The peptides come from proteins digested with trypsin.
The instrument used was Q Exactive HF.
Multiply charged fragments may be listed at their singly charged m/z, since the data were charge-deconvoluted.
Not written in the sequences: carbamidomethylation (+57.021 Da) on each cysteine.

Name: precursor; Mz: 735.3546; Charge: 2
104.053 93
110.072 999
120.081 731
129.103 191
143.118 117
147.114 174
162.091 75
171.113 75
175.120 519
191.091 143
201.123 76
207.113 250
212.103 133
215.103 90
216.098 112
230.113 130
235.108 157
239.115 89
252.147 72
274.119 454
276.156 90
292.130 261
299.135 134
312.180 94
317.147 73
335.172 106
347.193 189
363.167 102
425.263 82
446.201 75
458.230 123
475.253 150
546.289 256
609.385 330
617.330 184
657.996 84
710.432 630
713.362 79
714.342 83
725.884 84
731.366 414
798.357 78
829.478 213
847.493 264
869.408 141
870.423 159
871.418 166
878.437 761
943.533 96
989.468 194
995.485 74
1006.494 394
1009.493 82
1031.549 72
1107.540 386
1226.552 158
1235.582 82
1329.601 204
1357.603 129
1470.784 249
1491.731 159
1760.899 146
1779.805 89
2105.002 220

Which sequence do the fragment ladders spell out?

Precursor m/z 735.3546, charge 2+, neutral mass 1468.695 Da.

The y ladder begins at 19.018 (water plus a proton) and is read from the C-terminus:
y1 147.114: +128.096 = K
y2 276.156: +129.042 = E
y3 347.193: +71.037 = A
y4 475.253: +128.060 = Q
y5 546.289: +71.036 = A
y6 617.330: +71.041 = A
y7 731.366: +114.036 = N
y8 878.437: +147.071 = F
y9 1006.494: +128.057 = Q
y10 1107.540: +101.046 = T
Going from the last y ion to the whole peptide (MH+): 362.16 = a stretch that the mass alone does not identify

With a proton (1.007) as the starting point, the b ladder from the N-terminus reads:
b2 235.108: +234.101 = a gap that may be A + Y, or F + S, or H + P (this step gives no order)
b3 292.130: +57.022 = G
b4 363.167: +71.037 = A

Result: <gap 234.101>GATQFNAAQAEK, incomplete where a mass is shown.

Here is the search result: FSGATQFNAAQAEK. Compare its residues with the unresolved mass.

- FS: calculated 234.100, observed 234.101
Total: 1468.695 Da calculated, 1468.695 Da from the precursor.

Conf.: 0.99
Fragment matches: 120.08 Imm-F | 129.10 y1-H2O | 147.11 y1 | 207.11 a2 | 212.10 int TQ-H2O | 216.10 int SGA | 230.11 int TQ | 235.11 b2 | 274.12 b3-H2O | 276.16 y2 | 292.13 b3 | 317.15 int SGAT | 335.17 a4 | 347.19 y3 | 363.17 b4 | 446.20 b5-H2O | 458.23 y4-NH3 | 475.25 y4 | 546.29 y5 | 617.33 y6 | 713.36 y7-H2O | 714.34 y7-NH3 | 731.37 y7 | 878.44 y8 | 989.47 y9-NH3 | 1006.49 y9 | 1107.54 y10